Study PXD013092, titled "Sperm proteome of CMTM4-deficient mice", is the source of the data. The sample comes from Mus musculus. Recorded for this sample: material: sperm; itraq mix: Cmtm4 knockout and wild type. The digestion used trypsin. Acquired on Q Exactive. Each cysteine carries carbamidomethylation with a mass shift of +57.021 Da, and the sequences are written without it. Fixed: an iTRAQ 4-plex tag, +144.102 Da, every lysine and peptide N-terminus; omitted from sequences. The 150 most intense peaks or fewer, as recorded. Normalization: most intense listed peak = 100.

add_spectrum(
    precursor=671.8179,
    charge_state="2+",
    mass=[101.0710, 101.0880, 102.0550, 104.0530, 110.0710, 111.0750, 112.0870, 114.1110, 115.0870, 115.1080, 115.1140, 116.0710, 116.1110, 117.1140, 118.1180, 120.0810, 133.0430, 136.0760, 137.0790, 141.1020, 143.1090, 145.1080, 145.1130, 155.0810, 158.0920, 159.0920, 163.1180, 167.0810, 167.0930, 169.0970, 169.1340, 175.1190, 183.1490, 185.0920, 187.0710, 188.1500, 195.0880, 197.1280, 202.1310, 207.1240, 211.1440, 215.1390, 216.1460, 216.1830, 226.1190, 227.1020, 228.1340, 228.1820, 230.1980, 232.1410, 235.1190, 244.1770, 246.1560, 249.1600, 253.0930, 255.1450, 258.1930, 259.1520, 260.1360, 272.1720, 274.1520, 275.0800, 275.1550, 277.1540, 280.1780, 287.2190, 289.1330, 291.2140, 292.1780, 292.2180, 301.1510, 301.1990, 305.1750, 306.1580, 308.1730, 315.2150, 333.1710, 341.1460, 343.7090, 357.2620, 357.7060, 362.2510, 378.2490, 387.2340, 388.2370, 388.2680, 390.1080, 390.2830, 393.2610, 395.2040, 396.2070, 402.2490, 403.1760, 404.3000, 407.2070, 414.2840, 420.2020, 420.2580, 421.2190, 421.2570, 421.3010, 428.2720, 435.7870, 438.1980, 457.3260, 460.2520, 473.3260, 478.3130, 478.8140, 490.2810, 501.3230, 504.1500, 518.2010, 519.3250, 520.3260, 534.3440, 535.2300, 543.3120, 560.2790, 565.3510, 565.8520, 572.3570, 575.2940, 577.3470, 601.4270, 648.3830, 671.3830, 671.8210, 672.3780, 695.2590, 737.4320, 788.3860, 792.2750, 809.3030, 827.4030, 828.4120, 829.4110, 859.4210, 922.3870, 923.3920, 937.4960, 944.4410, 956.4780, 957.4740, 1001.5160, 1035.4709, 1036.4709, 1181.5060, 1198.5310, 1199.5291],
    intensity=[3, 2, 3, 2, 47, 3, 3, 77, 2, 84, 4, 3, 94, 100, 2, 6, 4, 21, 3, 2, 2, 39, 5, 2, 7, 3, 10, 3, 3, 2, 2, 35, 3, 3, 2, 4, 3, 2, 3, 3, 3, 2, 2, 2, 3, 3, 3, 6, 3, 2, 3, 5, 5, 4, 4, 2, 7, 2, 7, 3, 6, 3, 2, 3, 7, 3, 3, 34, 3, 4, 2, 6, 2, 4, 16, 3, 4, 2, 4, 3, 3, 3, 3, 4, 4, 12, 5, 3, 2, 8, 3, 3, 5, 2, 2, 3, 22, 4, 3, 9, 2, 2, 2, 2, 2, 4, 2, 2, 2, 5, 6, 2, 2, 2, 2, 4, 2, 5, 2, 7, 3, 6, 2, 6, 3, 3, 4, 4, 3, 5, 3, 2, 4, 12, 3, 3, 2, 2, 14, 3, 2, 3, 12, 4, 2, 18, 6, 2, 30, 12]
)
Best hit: YLLNCDNMR
Confidence: 0.99
Mods: only the fixed ones | Precursor error: -5.9 ppm | Share of listed intensity explained: 56% | Cleavages seen: 8 of 8 | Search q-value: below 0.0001 | Protein: Presequence protease, mitochondrial (Pitrm1, Q8K411) | Protein positions: 771-779 | Measured neutral mass: 1341.621 Da | Order not shown by the fragments: none
Fragment assignments: 175.1190 (y1), 306.1580 (y2), 420.2020 (y3), 535.2300 (y4), 695.2590 (y5), 809.3030 (y6), 922.3870 (y7), 1035.4709 (y8), 308.1730 (b1), 421.2570 (b2), 534.3440 (b3), 648.3830 (b4), 158.0920 (y1-NH3), 289.1330 (y2-NH3), 403.1760 (y3-NH3), 518.2010 (y4-NH3), 792.2750 (y6-NH3), 280.1780 (a1), 393.2610 (a2), 671.8210 (p++), 390.1080 (NCD internal), 504.1500 (NCDN internal), 104.0530 (imm. M), 112.0870 (imm. R-NH3), 133.0430 (imm. C(cam)), 136.0760 (imm. Y), 145.1080 (tag ion), 114.1110 (reporter), 115.1080 (reporter), 115.1140 (reporter), 116.1110 (reporter), 117.1140 (reporter), 118.1180 (reporter isotope), 137.0790 (imm. Y isotope), 923.3920 (y7 isotope), 1036.4709 (y8 isotope)